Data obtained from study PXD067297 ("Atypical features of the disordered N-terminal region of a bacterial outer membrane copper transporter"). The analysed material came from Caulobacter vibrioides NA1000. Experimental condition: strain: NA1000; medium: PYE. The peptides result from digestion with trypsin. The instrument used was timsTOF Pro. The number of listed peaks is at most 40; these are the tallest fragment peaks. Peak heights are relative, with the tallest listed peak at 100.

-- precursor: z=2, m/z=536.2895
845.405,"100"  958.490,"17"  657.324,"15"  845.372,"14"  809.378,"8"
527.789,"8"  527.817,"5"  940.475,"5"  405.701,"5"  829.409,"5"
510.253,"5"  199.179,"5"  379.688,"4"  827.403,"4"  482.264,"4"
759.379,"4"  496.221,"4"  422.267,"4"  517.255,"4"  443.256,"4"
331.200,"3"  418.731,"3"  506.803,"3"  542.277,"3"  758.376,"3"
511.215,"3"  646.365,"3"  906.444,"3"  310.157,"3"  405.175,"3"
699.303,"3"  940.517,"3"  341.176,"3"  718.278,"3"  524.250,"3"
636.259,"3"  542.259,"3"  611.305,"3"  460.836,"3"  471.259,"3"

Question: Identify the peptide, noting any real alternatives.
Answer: LLSTFSFEK
Probability: 0.99
Could also be: -

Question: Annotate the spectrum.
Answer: y7 at 845.405, y8 at 958.490, y5 at 657.324, y8-H2O at 940.475, y4 at 510.253, a2 at 199.179, y6++ at 379.688, y7-H2O at 827.403, y6 at 758.376, FSFE internal at 511.215